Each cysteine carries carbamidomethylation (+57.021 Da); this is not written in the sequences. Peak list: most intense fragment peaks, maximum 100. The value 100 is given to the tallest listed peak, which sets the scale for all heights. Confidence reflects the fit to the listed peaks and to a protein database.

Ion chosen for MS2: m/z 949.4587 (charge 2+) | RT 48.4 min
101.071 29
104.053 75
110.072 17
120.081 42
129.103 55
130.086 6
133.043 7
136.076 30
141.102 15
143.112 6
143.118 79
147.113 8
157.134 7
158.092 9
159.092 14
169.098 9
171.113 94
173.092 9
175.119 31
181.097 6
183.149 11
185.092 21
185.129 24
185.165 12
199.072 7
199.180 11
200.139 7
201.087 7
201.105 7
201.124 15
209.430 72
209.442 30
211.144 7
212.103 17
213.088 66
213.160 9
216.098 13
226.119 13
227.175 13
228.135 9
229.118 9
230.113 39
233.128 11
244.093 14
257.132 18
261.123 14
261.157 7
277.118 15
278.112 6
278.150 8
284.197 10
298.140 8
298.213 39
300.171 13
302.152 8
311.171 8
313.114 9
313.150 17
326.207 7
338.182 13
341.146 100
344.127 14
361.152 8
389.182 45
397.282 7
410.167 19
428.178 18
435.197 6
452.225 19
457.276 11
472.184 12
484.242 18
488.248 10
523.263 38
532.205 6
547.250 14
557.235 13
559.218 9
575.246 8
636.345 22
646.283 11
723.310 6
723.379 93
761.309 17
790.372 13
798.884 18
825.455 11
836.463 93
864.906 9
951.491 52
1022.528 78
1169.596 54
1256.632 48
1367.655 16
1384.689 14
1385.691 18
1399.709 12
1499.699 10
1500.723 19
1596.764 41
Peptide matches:
  AVMPDQSFADISLANYR: near certain
Mods: none
Molecular formula: C83H128N22O27S
Intensity explained: 62%
Cleavages seen: 14 of 16
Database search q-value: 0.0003
Stretches of unproven order: A1-V2, P4-D5
Explained peaks: y1 = 175.119; y2 = 338.182; y3 = 452.225; y4 = 523.263; y5 = 636.345; y6 = 723.379; y7 = 836.463; y8 = 951.491; y9 = 1022.528; y10 = 1169.596; y11 = 1256.632; y12 = 1384.689; y14 = 1596.764; y14++ = 798.884; b2 = 171.113; b3 = 302.152; y1-NH3 = 158.092; y3-NH3 = 435.197; y12-NH3 = 1367.655; y14-NH3++ = 790.372; a2 = 143.118; LA-CO internal = 157.134; PD-CO internal = 185.092; LA internal = 185.129; IS internal = 201.124; PD internal = 213.088; QS internal = 216.098; DI internal = 229.118; DQ internal = 244.093; NY internal = 278.112; PDQ internal = 341.146; MPD internal = 344.127; PDQS internal = 428.178; MPDQ internal = 472.184; PDQSF internal = 575.246; PDQSFA internal = 646.283; immonium Q = 101.071; immonium M = 104.053; immonium F = 120.081; immonium Y = 136.076; y12 M+1 = 1385.691

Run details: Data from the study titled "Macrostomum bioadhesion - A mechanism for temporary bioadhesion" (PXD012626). The biological material was derived from Macrostomum lignano. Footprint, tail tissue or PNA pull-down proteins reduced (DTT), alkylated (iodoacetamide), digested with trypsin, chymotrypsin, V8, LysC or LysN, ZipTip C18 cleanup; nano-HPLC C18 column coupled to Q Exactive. Conditions of this sample: strain: DV1. Proteins were cut into peptides with trypsin. Acquisition details: instrument Q Exactive, fragmentation HCD.